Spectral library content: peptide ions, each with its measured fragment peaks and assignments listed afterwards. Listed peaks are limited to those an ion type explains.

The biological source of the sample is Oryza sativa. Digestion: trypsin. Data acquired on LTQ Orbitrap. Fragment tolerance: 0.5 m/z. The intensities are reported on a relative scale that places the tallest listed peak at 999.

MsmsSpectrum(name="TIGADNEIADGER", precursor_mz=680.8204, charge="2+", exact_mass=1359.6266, ions=[
    (215.14,86,"b2"),
    (361.21,256,"y3"),
    (476.24,324,"y4"),
    (547.29,658,"y5"),
    (548.39,100,"y5+i"),
    (565.01,144,"y11-H2O(2+)"),
    (573.75,331,"y11(2+)"),
    (630.63,109,"y12(2+)"),
    (660.38,350,"y6"),
    (661.41,84,"y6+i"),
    (672.03,104,"parent-H2O(2+)"),
    (789.44,136,"y7"),
    (796.50,132,"b8-H2O"),
    (903.43,199,"y8"),
    (904.60,81,"y8+i"),
    (1018.48,281,"y9"),
    (1019.51,70,"y9+i"),
    (1089.58,96,"y10"),
    (1146.54,999,"y11"),
    (1147.50,367,"y11+i")
])
Probability: 0.99

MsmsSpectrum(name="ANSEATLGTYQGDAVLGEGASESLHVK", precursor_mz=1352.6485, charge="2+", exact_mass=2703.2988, ions=[
    (799.36,186,"y7"),
    (870.38,109,"y8"),
    (927.36,464,"y9"),
    (1009.69,108,"y20(2+)"),
    (1056.49,141,"y10"),
    (1113.48,944,"y11"),
    (1114.56,230,"y11+i"),
    (1116.73,201,"y22(2+)"),
    (1152.06,202,"y23(2+)"),
    (1226.57,999,"y12"),
    (1227.74,266,"y12+i"),
    (1251.18,123,"y25-H2O(2+)"),
    (1260.19,278,"y25(2+)"),
    (1308.35,291,"b13"),
    (1325.54,301,"y13"),
    (1326.48,195,"y13+i"),
    (1396.59,843,"y14"),
    (1397.65,191,"y14+i"),
    (1460.49,188,"b15-H2O"),
    (1461.52,119,"b15-H2O+i"),
    (1568.69,625,"y16"),
    (1569.67,156,"y16+i"),
    (1591.45,108,"b16"),
    (1679.77,226,"y17-NH3"),
    (1680.81,117,"y17-NH3+i"),
    (1696.89,172,"y17"),
    (1859.92,336,"y18"),
    (1860.84,184,"y18+i"),
    (1960.90,167,"y19"),
    (1962.04,114,"y19+i")
])
Probability: 0.99

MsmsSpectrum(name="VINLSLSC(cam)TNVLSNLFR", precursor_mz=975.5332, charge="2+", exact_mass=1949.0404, ions=[
    (322.37,243,"y2"),
    (435.44,166,"y3"),
    (549.39,165,"y4"),
    (636.33,857,"y5"),
    (709.48,113,"b7-H2O"),
    (727.28,139,"b7"),
    (749.56,344,"y6"),
    (860.71,130,"y15-H2O(2+)"),
    (962.49,102,"y8"),
    (1183.57,153,"b11-H2O"),
    (1223.55,317,"y10"),
    (1310.66,999,"y11"),
    (1314.48,568,"b12"),
    (1383.59,92,"b13-H2O"),
    (1423.54,272,"y12"),
    (1498.66,189,"b14-NH3"),
    (1510.83,184,"y13"),
    (1610.68,179,"b15-H2O"),
    (1628.62,494,"b15"),
    (1757.88,170,"b16-H2O"),
    (1776.05,147,"b16")
])
Probability: 0.99

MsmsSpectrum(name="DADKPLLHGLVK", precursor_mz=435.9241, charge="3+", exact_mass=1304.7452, ions=[
    (129.17,102,"y1-H2O"),
    (147.11,119,"y1"),
    (159.10,136,"a2"),
    (187.06,285,"b2"),
    (277.17,304,"y5(2+)"),
    (373.98,164,"y10(3+)"),
    (397.72,752,"y11(3+)"),
    (416.32,323,"y4"),
    (474.22,242,"b9(2+)"),
    (502.80,358,"y9(2+)"),
    (530.79,352,"b10(2+)"),
    (551.53,80,"y10-H2O(2+)"),
    (553.34,423,"y5"),
    (554.40,86,"y5+i"),
    (560.53,999,"y10(2+)"),
    (571.55,193,"b11-H2O(2+)"),
    (580.26,517,"b11(2+)"),
    (753.39,233,"b7"),
    (754.40,87,"b7+i")
])
Probability: 0.99

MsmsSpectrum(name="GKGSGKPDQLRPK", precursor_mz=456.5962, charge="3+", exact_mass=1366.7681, ions=[
    (186.18,70,"b2"),
    (312.24,29,"b4-H2O"),
    (355.34,23,"b8-H2O(2+)"),
    (364.22,48,"b8(2+)"),
    (427.31,37,"y7(2+)"),
    (497.44,39,"b6-H2O"),
    (513.42,26,"y4"),
    (563.51,80,"y10(2+)"),
    (583.15,130,"y11-H2O(2+)"),
    (592.10,999,"y11(2+)"),
    (641.64,52,"y5"),
    (853.59,46,"y7"),
    (854.46,17,"y7+i")
])
Probability: 0.99